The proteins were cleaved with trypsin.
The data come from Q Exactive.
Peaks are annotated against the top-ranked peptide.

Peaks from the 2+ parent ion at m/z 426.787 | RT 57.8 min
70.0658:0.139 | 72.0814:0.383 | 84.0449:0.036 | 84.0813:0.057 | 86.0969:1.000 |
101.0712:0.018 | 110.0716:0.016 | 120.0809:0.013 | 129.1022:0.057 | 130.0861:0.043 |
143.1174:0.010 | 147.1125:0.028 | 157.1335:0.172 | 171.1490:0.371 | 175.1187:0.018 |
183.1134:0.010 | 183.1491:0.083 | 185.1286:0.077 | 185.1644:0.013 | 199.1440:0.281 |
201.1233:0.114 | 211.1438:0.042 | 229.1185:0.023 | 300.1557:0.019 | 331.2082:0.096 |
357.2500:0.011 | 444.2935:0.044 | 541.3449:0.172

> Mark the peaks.
175.12: y1
331.21: y3
444.29: y4
541.34: y5
199.14: b2
171.15: a2
183.15: internal LP-CO
211.14: internal LP
70.07: immonium P
72.08: immonium V
86.10: immonium L/I

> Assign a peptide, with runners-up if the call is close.
VVLPIVGR
ID confidence: confident, 99%